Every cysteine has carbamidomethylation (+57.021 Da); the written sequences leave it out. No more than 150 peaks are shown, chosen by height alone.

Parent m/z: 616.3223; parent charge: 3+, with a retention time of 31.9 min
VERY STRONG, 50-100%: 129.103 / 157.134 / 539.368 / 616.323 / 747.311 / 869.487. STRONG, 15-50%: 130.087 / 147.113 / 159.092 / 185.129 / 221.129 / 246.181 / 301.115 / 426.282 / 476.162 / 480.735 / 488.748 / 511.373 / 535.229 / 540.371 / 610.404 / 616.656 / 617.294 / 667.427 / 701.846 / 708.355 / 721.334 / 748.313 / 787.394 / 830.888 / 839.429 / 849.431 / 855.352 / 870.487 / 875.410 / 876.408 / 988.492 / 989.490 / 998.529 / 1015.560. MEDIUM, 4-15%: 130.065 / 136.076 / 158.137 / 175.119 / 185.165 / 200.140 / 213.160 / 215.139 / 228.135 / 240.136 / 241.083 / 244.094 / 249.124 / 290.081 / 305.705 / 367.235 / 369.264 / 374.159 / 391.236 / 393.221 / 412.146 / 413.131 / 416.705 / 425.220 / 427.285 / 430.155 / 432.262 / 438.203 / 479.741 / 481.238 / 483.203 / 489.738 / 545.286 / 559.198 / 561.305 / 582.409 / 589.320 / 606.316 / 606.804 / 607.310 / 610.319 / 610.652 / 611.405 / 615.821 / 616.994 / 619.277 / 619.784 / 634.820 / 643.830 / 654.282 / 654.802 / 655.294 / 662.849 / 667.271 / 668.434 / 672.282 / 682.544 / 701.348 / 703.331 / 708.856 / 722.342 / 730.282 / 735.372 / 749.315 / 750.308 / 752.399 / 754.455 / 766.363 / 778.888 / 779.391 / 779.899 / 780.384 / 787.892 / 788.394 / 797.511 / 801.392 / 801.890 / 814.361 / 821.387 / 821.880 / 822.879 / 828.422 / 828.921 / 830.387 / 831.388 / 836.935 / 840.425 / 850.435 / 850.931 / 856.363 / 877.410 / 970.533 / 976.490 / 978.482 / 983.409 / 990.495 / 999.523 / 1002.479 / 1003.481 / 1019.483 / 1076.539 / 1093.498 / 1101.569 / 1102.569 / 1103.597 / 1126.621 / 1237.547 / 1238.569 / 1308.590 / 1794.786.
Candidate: RVIGIAGSDEKCEWVK, near certain, 99%
Modified residues: only the fixed ones
Monoisotopic mass: 1845.9407 Da
Precursor mass error: +2.4 ppm
Bond coverage: 13 of 15
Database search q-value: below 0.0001
Protein match: Dehydrogenase FUB6 (FUG_LOCUS211466, A0A2H3GU77)
Position in protein: 189-204
Protein's organism: Gibberella zeae
Neutral mass: 1845.945 Da
Residues whose order the peaks leave open: R1-I3
Fragment ions:
129.103	y1-H2O
130.087	y1-NH3
147.113	y1
159.092	imm. W
185.165	int. VI-CO
213.160	int. VI
246.181	y2
290.081	int. CE
305.705	b6++
369.264	b3
416.705	y6-NH3++
425.220	y6++
426.282	b4
427.285	b4 iso1
432.262	y3
476.162	int. CEW
480.735	y7-H2O++
481.238	y7-H2O++ iso1
489.738	y7++
511.373	a5
539.368	b5
540.371	b5 iso1
561.305	y4
582.409	a6
610.319	prec-H2O+++
610.404	b6
610.652	prec-H2O+++ iso1
611.405	b6 iso1
616.323	prec+++
616.656	prec+++ iso1
616.994	prec+++ iso2
619.277	y10++
619.784	y10++ iso1
634.820	b12-H2O++
643.830	b12++
654.802	y11++
667.427	b7
668.434	b7 iso1
703.331	y5-H2O
708.355	b13++
708.856	b13++ iso1
721.334	y5
722.342	y5 iso1
754.455	b8
787.394	y14-H2O++
787.892	y14-H2O++ iso1
788.394	y14-H2O++ iso2
801.392	b14++
801.890	b14++ iso1
836.935	y15-H2O++
849.431	y6
850.435	y6 iso1
850.931	b15++
869.487	b9
870.487	b9 iso1
970.533	a10
978.482	y7
998.529	b10
1093.498	y8
1126.621	b11
1237.547	y10
1308.590	y11
Likely interfering peptide: ALEEGDQILKPDECAR (3+), giving y1 175.119, b2 185.129, y4 535.229, y6 747.311, y7 875.410, y8 988.492, y9 1101.569

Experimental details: In terms of species, the sample is from Fusarium graminearum. Sample details: extract: stress granule-enriched fraction. Proteins were proteolysed with trypsin. Instrument = Q Exactive.